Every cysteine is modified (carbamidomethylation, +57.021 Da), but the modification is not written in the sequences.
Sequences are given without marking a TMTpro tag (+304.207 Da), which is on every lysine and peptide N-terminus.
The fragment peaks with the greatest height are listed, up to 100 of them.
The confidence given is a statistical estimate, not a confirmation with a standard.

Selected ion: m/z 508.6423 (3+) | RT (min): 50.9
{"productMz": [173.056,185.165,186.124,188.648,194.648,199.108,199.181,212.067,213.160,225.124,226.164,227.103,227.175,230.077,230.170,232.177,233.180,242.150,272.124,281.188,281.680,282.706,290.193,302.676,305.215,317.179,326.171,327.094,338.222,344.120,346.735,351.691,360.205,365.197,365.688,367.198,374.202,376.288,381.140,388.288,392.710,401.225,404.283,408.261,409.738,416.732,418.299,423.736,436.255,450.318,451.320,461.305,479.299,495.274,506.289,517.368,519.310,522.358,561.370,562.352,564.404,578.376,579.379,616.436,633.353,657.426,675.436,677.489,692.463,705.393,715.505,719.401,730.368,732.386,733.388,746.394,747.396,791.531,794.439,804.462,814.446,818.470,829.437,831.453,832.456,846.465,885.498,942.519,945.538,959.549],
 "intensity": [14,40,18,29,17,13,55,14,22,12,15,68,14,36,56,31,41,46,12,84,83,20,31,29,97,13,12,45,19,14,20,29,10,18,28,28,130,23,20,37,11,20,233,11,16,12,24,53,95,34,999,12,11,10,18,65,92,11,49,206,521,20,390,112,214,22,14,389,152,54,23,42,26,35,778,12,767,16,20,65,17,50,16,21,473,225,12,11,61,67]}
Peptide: MAPEVLQK 98%
Chemical formula: C56[13C]14H120N12[15N]4O18S | Explained intensity: 49% | Cleavages seen: 5 of 7 | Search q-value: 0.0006 | Measured neutral mass: 1522.905 Da
Fragment matches: 185.17: internal VL-CO; 199.11: internal PE-CO; 213.16: internal VL; 226.16: y1++; 227.10: internal PE; 242.15: internal LQ; 281.68: y2-NH3++; 290.19: y2++; 305.22: tag ion; 326.17: internal PEV; 338.22: y3-NH3++; 346.74: y3++; 408.26: a1+; 436.26: b1+; 451.32: y1+; 479.30: a2+; 561.37: y2-H2O+; 562.35: y2-NH3+; 579.38: y2+; 675.44: y3-NH3+; 692.46: y3+; 705.39: a4+; 733.39: b4+; 791.53: y4+; 804.46: a5+; 814.45: b5-H2O+; 832.46: b5+; 945.54: b6+

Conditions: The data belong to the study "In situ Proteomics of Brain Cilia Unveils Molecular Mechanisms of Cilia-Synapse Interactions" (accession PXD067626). The sample analysed here came from Mus musculus. Sample conditions: extract: streptavidin-enriched biotinylated proteins; fraction: fraction 7. Proteolysis was carried out with trypsin. Fragmentation technique: HCD.